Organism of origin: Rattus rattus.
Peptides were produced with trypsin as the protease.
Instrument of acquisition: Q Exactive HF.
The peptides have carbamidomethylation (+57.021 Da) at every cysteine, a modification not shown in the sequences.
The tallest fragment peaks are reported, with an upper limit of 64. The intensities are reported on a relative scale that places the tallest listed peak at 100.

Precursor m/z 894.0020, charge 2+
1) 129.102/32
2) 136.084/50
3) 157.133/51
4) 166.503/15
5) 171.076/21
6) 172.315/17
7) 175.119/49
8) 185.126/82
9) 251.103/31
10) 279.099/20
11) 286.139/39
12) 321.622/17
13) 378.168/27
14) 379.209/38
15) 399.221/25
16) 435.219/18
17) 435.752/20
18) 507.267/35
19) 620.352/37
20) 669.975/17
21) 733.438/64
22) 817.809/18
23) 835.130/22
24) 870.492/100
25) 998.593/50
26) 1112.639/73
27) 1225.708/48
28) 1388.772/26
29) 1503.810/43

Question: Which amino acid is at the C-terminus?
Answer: Arginine, R.

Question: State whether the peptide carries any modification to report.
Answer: The answer is no.

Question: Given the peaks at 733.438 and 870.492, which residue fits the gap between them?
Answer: Peak-to-peak difference 137.054; matches histidine (H), residue mass 137.059.

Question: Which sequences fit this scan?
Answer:
#1 IAVDYLNKHLLQGFR, 99%

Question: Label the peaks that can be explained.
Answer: 157.13 (a2); 175.12 (y1); 185.13 (b2); 251.10 (int(DY-28)); 279.10 (int(DY)); 286.14 (int(AVD)); 378.17 (int(VDY)); 379.21 (y3); 399.22 (b4); 435.75 (y7(2+)); 507.27 (y4); 620.35 (y5); 733.44 (y6); 870.49 (y7); 998.59 (y8); 1112.64 (y9); 1225.71 (y10); 1388.77 (y11); 1503.81 (y12)

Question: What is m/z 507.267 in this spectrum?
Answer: m/z 507.267 is assigned as y4, that is, the last 4 residues (QGFR), charge 1+.

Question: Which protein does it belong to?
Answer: Alpha-2-HS-glycoprotein (Ahsg, P24090, Rattus norvegicus), residues 43 to 57.

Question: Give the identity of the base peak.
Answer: m/z: 870.492 | Ion: y7 | Description: the last 7 residues (HLLQGFR), charge 1+

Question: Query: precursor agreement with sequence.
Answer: Calculated m/z 894.0018 implies an error of +0.3 ppm.